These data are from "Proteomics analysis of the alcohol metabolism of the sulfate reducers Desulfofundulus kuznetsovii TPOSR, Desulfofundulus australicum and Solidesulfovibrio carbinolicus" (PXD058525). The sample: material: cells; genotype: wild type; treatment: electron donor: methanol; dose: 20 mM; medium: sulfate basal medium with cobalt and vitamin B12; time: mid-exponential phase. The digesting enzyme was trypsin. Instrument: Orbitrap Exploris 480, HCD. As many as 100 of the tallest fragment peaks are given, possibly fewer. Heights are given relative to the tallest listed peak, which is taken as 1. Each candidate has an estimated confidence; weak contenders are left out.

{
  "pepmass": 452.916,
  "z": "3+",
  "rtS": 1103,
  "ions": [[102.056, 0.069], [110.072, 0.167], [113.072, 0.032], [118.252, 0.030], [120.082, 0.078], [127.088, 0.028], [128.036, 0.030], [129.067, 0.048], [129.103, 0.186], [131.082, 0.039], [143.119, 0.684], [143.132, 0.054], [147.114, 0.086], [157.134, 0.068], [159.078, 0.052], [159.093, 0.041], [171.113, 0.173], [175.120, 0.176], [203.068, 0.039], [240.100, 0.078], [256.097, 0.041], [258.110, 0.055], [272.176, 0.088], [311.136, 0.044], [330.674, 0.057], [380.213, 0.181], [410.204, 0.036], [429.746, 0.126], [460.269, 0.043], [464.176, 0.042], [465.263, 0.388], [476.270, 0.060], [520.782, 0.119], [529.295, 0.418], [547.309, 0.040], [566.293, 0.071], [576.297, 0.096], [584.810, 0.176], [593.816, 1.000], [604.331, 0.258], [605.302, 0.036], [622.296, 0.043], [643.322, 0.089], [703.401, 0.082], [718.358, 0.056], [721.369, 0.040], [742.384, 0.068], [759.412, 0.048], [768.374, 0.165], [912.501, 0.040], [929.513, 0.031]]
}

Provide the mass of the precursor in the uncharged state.
Multiplying (m/z − 1.00728) by 3 gives a neutral mass of 1355.726 Da.

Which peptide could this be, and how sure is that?
GLEQAVVAERER (firm)

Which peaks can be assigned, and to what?
m/z 102.056: E immonium
m/z 143.119: a2
m/z 171.113: b2
m/z 175.120: y1
m/z 240.100: internal EQ-18
m/z 258.110: internal EQ
m/z 330.674: y5^2
m/z 380.213: y6^2
m/z 410.204: b4-18
m/z 429.746: y7^2
m/z 460.269: y3
m/z 465.263: y8^2
m/z 520.782: y9-17^2
m/z 529.295: y9^2
m/z 584.810: y10-18^2
m/z 593.816: y10^2
m/z 643.322: y5-17
m/z 742.384: y6-17
m/z 759.412: y6
m/z 912.501: y8-17
m/z 929.513: y8

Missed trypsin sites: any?
1, after R10.

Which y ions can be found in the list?
y1, y3, y5, y6, y7, y8, y9 and y10.